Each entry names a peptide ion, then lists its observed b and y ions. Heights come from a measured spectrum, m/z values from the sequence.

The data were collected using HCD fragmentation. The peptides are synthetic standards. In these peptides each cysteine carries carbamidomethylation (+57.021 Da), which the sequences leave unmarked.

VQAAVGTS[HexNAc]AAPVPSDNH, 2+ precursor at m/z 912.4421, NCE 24
156.077 | 1 <y1>
228.134 | 16 <b2>
270.120 | 3 <y2>
299.171 | 16 <b3>
370.208 | 24 <b4>
385.147 | 1 <y3>
469.277 | 33 <b5>
472.179 | 1 <y4>
526.298 | 8 <b6>
569.231 | 100 <y5>
627.346 | 9 <b7>
668.300 | 1 <y6>
765.353 | 77 <y7>
836.390 | 34 <y8>
907.427 | 18 <y9>
1197.538 | 2 <y10>
1255.653 | 1 <b12>
1298.586 | 1 <y11>
1355.607 | 15 <y12>
1454.676 | 3 <y13>
1525.713 | 2 <y14>
1596.750 | 2 <y15>

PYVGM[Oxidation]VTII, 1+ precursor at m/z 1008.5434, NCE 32
245.186 | 5 <y2>
261.123 | 100 <b2>
346.234 | 3 <y3>
360.192 | 57 <b3>
417.213 | 42 <b4>
564.249 | 86 <b5>
663.317 | 47 <b6>
764.365 | 27 <b7>
877.449 | 9 <b8>

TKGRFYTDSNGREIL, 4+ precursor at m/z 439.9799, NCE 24
132.102 | 59 <y1>
230.150 | 4 <b2>
377.206 | 4 <b6 2+>
427.730 | 7 <b7 2+>
461.897 | 4 <b12 3+>
485.243 | 30 <b8 2+>
504.911 | 100 <b13 3+>
528.759 | 22 <b9 2+>
542.606 | 85 <b14 3+>
587.351 | 22 <y5>
756.863 | 37 <b13 2+>

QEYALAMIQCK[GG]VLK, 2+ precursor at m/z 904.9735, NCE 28
147.113 | 11 <y1>
258.108 | 30 <b2>
260.197 | 13 <y2>
421.172 | 42 <b3>
492.209 | 29 <b4>
601.403 | 8 <y4>
605.293 | 16 <b5>
676.330 | 15 <b6>
761.434 | 17 <y5>
807.371 | 13 <b7>
889.492 | 43 <y6>
1002.576 | 58 <y7>
1133.617 | 89 <y8>
1204.654 | 100 <y9>
1317.738 | 42 <y10>
1388.775 | 27 <y11>
1551.839 | 14 <y12>

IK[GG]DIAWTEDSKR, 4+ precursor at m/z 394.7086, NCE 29
175.119 | 34 <y1>
195.627 | 21 <y3 2+>
303.214 | 4 <y2>
317.661 | 4 <y5 2+>
356.229 | 5 <b2>
368.185 | 40 <y6 2+>
390.246 | 35 <y3>
461.225 | 28 <y7 2+>
471.256 | 45 <b3>
488.248 | 5 <y11 3+>
496.743 | 13 <y8 2+>
505.273 | 54 <y4>
584.340 | 23 <b4>
634.315 | 56 <y5>
655.377 | 8 <b5>
735.363 | 100 <y6>
921.442 | 6 <y7>
992.480 | 7 <y8>

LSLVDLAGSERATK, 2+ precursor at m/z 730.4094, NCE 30
147.113 | 9 <y1>
201.123 | 21 <b2>
248.160 | 5 <y2>
314.207 | 26 <b3>
319.198 | 3 <y3>
413.276 | 9 <b4>
466.762 | 8 <y9 2+>
475.299 | 8 <y4>
524.275 | 10 <y10 2+>
528.303 | 22 <b5>
573.809 | 27 <y11 2+>
604.341 | 4 <y5>
630.351 | 28 <y12 2+>
641.387 | 5 <b6>
673.867 | 26 <y13 2+>
691.373 | 13 <y6>
712.424 | 5 <b7>
748.395 | 86 <y7>
819.432 | 86 <y8>
932.516 | 51 <y9>
1047.543 | 100 <y10>
1141.621 | 3 <b11>
1146.611 | 30 <y11>
1212.658 | 3 <b12>
1259.695 | 6 <y12>
1313.706 | 5 <b13>
1346.727 | 2 <y13>

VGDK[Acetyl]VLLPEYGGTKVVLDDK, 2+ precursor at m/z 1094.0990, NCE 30
262.140 | 7 <y2>
377.167 | 2 <y3>
442.230 | 24 <b4>
490.251 | 5 <y4>
541.298 | 21 <b5>
589.319 | 7 <y5>
654.382 | 23 <b6>
688.388 | 4 <y6>
710.870 | 2 <y13 2+>
767.466 | 15 <b7>
816.483 | 2 <y7>
958.541 | 2 <y17 2+>
974.552 | 2 <y9>
1031.573 | 7 <y10>
1044.565 | 7 <y19 2+>
1194.636 | 7 <y11>
1323.679 | 1 <y12>
1420.732 | 100 <y13>
1533.816 | 16 <y14>
1646.900 | 14 <y15>

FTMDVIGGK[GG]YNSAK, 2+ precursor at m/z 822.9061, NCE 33
147.113 | 5 <y1>
218.150 | 3 <y2>
249.123 | 27 <b2>
305.182 | 6 <y3>
419.225 | 15 <y4>
495.191 | 33 <b4>
526.280 | 4 <y9 2+>
582.288 | 18 <y5>
594.259 | 10 <b5>
633.328 | 4 <y11 2+>
698.848 | 2 <y12 2+>
824.426 | 11 <y6>
881.448 | 21 <y7>
938.469 | 100 <y8>
1051.553 | 62 <y9>
1150.621 | 13 <y10>
1265.648 | 17 <y11>
1396.689 | 9 <y12>

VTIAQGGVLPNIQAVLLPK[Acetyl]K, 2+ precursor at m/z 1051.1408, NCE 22
385.245 | 3 <b4>
414.271 | 73 <y3>
513.303 | 7 <b5>
527.355 | 13 <y4>
627.346 | 4 <b7>
640.439 | 10 <y5>
726.414 | 27 <b8>
739.508 | 2 <y6>
810.545 | 3 <y7>
839.499 | 40 <b9>
859.022 | 12 <y16 2+>
894.541 | 11 <y17 2+>
938.603 | 4 <y8>
951.083 | 8 <y18 2+>
1262.783 | 100 <y11>
1291.737 | 2 <b13>
1375.867 | 47 <y12>
1461.842 | 8 <b15>
1474.936 | 3 <y13>
1531.957 | 12 <y14>
1574.927 | 8 <b16>
1588.979 | 18 <y15>
1688.010 | 26 <b17>

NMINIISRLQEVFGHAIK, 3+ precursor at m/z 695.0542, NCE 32
147.113 | 4 <y1>
246.091 | 47 <b2>
260.197 | 3 <y2>
331.234 | 6 <y3>
359.175 | 27 <b3>
468.293 | 2 <y4>
473.218 | 7 <b4>
525.314 | 5 <y5>
586.302 | 5 <b5>
649.372 | 2 <y11 2+>
672.383 | 9 <y6>
692.888 | 19 <y12 2+>
749.430 | 46 <y13 2+>
771.451 | 5 <y7>
805.972 | 25 <y14 2+>
862.994 | 100 <y15 2+>
900.494 | 7 <y8>
912.483 | 2 <b16 2+>
919.536 | 70 <y16 2+>
1028.552 | 2 <y9>
1141.636 | 2 <y10>

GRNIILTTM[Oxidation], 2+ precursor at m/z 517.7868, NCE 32
166.053 | 100 <y1>
214.130 | 2 <b2>
267.101 | 57 <y2>
328.173 | 6 <b3>
368.149 | 12 <y3>
441.257 | 16 <b4>
481.233 | 4 <y4>
554.341 | 49 <b5>
667.425 | 58 <b6>
768.473 | 25 <b7>
869.520 | 16 <b8>

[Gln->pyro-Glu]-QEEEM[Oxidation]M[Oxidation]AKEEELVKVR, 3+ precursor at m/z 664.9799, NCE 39
175.119 | 58 <y1>
201.645 | 3 <y3 2+>
241.082 | 84 <b2>
251.179 | 9 <y4 2+>
274.187 | 31 <y2>
307.721 | 9 <y5 2+>
370.124 | 31 <b3>
372.242 | 5 <y6 2+>
402.282 | 97 <y3>
436.764 | 3 <y7 2+>
499.167 | 13 <b4>
501.285 | 5 <y8 2+>
501.351 | 100 <y4>
565.332 | 20 <y9 2+>
600.851 | 11 <y10 2+>
614.435 | 58 <y5>
646.203 | 16 <b5>
674.369 | 6 <y11 2+>
743.477 | 38 <y6>
793.238 | 6 <b6>
872.520 | 42 <y7>
1001.563 | 53 <y8>
1121.413 | 4 <b9>
1129.658 | 13 <y9>
1200.695 | 10 <y10>